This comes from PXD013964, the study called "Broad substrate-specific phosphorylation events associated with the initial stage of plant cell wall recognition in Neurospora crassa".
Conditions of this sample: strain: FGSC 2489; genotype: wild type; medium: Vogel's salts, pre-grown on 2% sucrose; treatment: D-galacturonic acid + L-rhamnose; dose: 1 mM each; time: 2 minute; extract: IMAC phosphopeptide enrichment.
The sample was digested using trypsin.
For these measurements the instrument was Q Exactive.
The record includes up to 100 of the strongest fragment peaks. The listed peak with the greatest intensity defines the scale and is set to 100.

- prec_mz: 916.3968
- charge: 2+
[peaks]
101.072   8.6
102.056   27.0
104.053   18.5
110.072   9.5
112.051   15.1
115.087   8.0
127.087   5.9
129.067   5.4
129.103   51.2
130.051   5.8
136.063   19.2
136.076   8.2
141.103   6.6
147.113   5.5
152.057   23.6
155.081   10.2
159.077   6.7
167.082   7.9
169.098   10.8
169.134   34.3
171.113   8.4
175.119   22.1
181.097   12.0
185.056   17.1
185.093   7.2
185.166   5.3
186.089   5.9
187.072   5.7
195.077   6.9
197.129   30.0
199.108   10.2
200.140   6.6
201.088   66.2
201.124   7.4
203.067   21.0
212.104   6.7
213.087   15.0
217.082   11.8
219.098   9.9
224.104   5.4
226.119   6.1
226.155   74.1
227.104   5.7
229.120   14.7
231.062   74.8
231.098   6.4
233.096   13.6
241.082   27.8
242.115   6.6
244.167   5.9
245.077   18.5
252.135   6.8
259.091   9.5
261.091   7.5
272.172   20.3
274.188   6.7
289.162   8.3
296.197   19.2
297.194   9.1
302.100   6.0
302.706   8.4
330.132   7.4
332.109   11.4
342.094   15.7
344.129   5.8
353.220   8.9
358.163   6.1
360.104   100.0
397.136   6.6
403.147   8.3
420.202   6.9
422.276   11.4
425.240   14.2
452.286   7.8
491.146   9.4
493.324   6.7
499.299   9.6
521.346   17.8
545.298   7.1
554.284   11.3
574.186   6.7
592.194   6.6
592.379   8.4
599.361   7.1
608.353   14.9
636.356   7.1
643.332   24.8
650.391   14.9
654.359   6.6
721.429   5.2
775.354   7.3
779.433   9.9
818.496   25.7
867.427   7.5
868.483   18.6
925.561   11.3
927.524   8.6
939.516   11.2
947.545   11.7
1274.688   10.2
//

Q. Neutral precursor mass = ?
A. 1830.779 Da, where the mass equals 2 times (m/z − 1.00728).

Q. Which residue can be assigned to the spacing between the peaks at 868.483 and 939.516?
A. For a gap of 71.033, the match is alanine (A), with residue mass 71.037.

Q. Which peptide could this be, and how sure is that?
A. DDEMTDADAPKPVVEEA
Confidence in the match: 99%
Alternatives: -

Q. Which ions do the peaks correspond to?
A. 219.098 (y2), 643.332 (y6), 868.483 (y8), 939.516 (y9), 231.062 (b2), 360.104 (b3), 491.146 (b4), 592.194 (b5), 201.088 (y2-H2O), 330.132 (y3-H2O), 554.284 (y11-H2O^2), 342.094 (b3-H2O), 574.186 (b5-H2O), 203.067 (a2), 332.109 (a3), 296.197 (internal PVV), 297.194 (internal APK), 302.100 (internal DAD), 358.163 (internal VEE), 403.147 (internal TDAD), 422.276 (internal PKPV), 425.240 (internal PVVE), 521.346 (internal PKPVV), 650.391 (internal PKPVVE), 102.056 (imm E), 104.053 (imm M)

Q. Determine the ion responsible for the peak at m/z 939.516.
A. For m/z 939.516, the assignment is y9: the last 9 residues (APKPVVEEA), charge 1+.

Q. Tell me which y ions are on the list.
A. y2, y6, y8 and y9.

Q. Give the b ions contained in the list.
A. b2, b3, b4 and b5.

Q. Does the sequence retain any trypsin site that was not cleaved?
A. There are none.